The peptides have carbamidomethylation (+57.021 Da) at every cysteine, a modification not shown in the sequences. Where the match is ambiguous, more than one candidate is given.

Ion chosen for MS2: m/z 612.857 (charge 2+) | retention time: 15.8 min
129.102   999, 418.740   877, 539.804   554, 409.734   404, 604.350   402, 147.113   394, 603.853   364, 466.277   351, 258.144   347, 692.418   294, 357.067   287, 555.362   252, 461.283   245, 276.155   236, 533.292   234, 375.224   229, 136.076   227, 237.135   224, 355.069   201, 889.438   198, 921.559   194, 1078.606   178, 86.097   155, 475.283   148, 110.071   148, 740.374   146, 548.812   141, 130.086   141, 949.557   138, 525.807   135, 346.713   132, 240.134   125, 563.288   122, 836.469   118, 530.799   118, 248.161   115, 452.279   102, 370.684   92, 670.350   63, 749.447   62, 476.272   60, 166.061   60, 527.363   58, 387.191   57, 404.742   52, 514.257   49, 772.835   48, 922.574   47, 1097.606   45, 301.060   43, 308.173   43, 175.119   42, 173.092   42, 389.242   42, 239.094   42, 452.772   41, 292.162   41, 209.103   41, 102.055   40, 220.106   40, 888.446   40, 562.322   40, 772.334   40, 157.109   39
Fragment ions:
  86.10 imm(L/I)
  102.06 imm(E)
  110.07 imm(H)
  129.10 y(1)-H2O
  130.09 y(1)-NH3
  147.11 y(1)
  173.09 int(TA)
  258.14 y(2)-H2O
  276.16 y(2)
  308.17 int(LHG)
  346.71 b(6)^2
  375.22 b(7)^2
  389.24 y(3)
  409.73 b(8)-H2O^2
  418.74 b(8)^2
  466.28 b(9)-H2O^2
  475.28 b(9)^2
  476.27 y(4)
  527.36 a(5)
  530.80 b(10)-H2O^2
  533.29 y(5)
  539.80 b(10)^2
  555.36 b(5)
  603.85 precursor-H2O^2
  604.35 precursor-H2O^2 iso1
  670.35 y(6)
  692.42 b(6)
  749.45 b(7)
  836.47 b(8)
  921.56 a(9)
  949.56 b(9)
  1078.61 b(10)
Proposed peptide: RLTALHGSIEK
Estimated probability: 0.99
Other possibilities: none
Bonds covered: 6 of 10
Observed mass: 1223.699 Da
Cleavage: one end was not made by the enzyme
Stretches of unproven order: R1-L5

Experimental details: Digestion of the proteins employed trypsin. Measurements were performed with Q Exactive HF as the instrument.